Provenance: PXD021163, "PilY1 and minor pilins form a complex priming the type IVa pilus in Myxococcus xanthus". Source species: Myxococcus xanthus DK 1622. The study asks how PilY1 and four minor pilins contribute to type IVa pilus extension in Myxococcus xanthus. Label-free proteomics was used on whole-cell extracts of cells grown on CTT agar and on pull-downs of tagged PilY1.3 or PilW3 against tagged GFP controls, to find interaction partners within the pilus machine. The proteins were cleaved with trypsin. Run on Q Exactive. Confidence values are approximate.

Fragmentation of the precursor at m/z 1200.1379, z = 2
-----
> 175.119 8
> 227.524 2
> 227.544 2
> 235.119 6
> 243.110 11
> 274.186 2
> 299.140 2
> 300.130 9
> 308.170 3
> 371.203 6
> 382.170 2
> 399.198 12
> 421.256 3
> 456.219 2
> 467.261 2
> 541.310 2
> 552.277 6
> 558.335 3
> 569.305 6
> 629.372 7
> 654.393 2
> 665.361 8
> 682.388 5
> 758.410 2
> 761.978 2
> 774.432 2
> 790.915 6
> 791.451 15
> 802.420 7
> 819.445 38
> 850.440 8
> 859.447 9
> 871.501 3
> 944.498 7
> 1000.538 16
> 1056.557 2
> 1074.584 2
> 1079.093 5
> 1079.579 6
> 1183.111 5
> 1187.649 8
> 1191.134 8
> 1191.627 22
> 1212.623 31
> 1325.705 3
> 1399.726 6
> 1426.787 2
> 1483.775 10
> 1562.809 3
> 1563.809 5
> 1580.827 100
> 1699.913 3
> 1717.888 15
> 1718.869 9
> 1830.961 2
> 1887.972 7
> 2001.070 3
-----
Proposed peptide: NQGVIGLHPGTIPDEIEAGLNVR (99%)
PTMs: none
Formula: C104H171N31O34
Mass error: +0.3 ppm
Share of listed intensity explained: 92%
Bonds covered: 17 of 22
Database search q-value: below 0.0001
Protein match: Cyclic nucleotide-binding domain protein (MXAN_6248, Q1CYZ6)
Location: 407-429
Organism: Myxococcus xanthus
Order not shown by the fragments: N1-Q2, G10-T11, P13-D14, G19-N21
Peak labels: 175.12 y1+, 235.12 internal-HP, 243.11 b2+, 274.19 y2+, 300.13 b3+, 308.17 internal-GLH, 371.20 y3-NH3+, 382.17 b4-NH3+, 399.20 b4+, 421.26 internal-IGLH, 541.31 y5-NH3+, 552.28 b6-NH3+, 558.34 y5+, 569.31 b6+, 629.37 y6+, 654.39 a7+, 665.36 b7-NH3+, 682.39 b7+, 758.41 y7+, 790.92 y15++, 791.45 a8+, 802.42 b8-NH3+, 819.45 b8+, 850.44 y16-H2O++, 859.45 y16++, 871.50 y8+, 944.50 y18++, 1000.54 y9+, 1056.56 b11-H2O+, 1079.09 y21++, 1187.65 b12+, 1191.13 parent-H2O++, 1191.63 parent-NH3++, 1212.62 y11+, 1325.71 y12+, 1399.73 b14+, 1483.78 y14+, 1562.81 y15-H2O+, 1563.81 y15-NH3+, 1580.83 y15+, 1717.89 y16+, 1830.96 y17+, 1887.97 y18+, 2001.07 y19+